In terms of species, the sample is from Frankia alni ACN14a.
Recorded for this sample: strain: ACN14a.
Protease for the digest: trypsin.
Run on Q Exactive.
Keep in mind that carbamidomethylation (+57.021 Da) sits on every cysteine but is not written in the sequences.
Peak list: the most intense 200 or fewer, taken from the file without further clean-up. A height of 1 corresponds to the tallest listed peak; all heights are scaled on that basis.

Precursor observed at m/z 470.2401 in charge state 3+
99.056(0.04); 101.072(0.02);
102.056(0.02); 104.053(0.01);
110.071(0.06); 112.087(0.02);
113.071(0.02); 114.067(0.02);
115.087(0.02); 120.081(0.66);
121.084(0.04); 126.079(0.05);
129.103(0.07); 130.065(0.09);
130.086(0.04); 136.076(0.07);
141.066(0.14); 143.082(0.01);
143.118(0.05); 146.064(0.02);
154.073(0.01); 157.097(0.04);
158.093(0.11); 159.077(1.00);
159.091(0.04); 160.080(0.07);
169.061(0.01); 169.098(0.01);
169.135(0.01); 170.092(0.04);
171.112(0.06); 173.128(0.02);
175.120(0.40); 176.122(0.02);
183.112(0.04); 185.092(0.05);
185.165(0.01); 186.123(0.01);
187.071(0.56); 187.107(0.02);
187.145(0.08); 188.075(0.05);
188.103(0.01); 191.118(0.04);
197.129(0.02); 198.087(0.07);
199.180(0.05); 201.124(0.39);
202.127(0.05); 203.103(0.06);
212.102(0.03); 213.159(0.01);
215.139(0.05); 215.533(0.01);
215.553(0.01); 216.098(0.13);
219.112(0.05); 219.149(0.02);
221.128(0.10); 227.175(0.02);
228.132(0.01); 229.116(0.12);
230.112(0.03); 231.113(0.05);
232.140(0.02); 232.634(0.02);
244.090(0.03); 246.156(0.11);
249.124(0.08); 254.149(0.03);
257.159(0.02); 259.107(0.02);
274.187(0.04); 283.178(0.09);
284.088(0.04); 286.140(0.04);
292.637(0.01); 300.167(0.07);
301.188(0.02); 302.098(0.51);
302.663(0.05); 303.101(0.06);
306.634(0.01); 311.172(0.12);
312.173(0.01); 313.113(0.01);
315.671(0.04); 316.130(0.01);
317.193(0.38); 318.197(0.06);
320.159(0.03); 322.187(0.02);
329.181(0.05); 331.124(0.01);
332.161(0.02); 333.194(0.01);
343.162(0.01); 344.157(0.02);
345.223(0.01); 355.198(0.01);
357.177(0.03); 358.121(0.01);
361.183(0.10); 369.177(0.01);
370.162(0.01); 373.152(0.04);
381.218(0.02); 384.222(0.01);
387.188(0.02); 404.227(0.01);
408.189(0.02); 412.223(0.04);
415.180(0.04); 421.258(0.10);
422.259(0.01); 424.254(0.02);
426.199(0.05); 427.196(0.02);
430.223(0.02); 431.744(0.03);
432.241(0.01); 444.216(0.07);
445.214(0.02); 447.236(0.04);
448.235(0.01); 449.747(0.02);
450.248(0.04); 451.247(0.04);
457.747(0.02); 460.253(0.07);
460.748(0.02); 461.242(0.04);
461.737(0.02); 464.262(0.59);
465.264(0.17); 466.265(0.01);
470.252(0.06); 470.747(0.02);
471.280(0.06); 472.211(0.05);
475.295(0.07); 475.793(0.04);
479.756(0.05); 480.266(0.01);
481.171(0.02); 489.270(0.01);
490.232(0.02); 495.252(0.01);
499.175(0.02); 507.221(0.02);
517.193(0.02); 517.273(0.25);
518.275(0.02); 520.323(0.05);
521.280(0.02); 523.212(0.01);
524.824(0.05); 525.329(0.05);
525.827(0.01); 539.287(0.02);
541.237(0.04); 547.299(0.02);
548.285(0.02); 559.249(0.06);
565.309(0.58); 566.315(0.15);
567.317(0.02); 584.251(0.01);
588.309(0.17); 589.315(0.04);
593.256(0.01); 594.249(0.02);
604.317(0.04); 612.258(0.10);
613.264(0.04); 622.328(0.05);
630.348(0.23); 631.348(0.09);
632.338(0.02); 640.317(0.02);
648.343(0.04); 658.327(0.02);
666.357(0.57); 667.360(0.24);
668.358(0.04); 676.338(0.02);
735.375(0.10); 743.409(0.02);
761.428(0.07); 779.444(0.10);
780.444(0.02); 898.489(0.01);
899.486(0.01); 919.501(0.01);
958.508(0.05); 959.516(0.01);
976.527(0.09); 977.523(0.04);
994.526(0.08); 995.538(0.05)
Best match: DADLGGTLTTFAAR - 0.99
Modifications: none
Formula: C60H97N17O22
Theoretical neutral mass: 1407.6994 Da
Precursor mass error: -0.7 ppm
Matched intensity: 67%
Bonds covered: 10 of 13
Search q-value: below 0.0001
Species: Frankia alni
Measured neutral mass: 1407.698 Da
Order not shown by the fragments: D1-A2, G5-T7
Fragment assignments:
- imm R-NH3, 112.087
- internal AA-CO, 115.087
- imm F, 120.081
- imm F isotope, 121.084
- internal AA, 143.082
- internal LG-CO, 143.118
- y1-NH3, 158.093
- a2, 159.077
- a2 isotope, 160.080
- b2-H2O, 169.061
- internal LG, 171.112
- y1, 175.120
- y1 isotope, 176.122
- internal TT-H2O, 185.092
- b2, 187.071
- internal TL-CO, 187.145
- b2 isotope, 188.075
- internal FA-CO, 191.118
- internal TL-H2O, 197.129
- internal GGT-H2O, 198.087
- internal DL-CO, 201.124
- internal DL-CO isotope, 202.127
- internal TT, 203.103
- internal TL, 215.139
- internal GGT, 216.098
- internal FA, 219.112
- internal TF-CO, 221.128
- internal DL, 229.116
- internal TF-H2O, 231.113
- y4++, 232.634
- y2, 246.156
- internal TF, 249.124
- b3-H2O, 284.088
- internal DLG, 286.140
- y3-NH3, 300.167
- b3, 302.098
- b3 isotope, 303.101
- y3, 317.193
- y3 isotope, 318.197
- internal TFA, 320.159
- internal LGGT, 329.181
- internal DLGG, 343.162
- internal ADLG, 357.177
- y7-H2O++, 381.218
- a4, 387.188
- b4, 415.180
- y8-H2O++, 431.744
- y4-NH3, 447.236
- y9-H2O++, 460.253
- y9-NH3++, 460.748
- y4, 464.262
- y4 isotope, 465.264
- y4 2nd isotope, 466.265
- y5-H2O, 547.299
- y5-NH3, 548.285
- y5, 565.309
- y5 isotope, 566.315
- y5 2nd isotope, 567.317
- b7-H2O, 612.258
- b7-H2O isotope, 613.264
- y6-H2O, 648.343
- y6, 666.357
- y6 isotope, 667.360
- y6 2nd isotope, 668.358
- y7-H2O, 761.428
- y7, 779.444
- y7 isotope, 780.444
- y9-H2O, 919.501
- y10-H2O, 976.527
- y10-H2O isotope, 977.523
- y10, 994.526
- y10 isotope, 995.538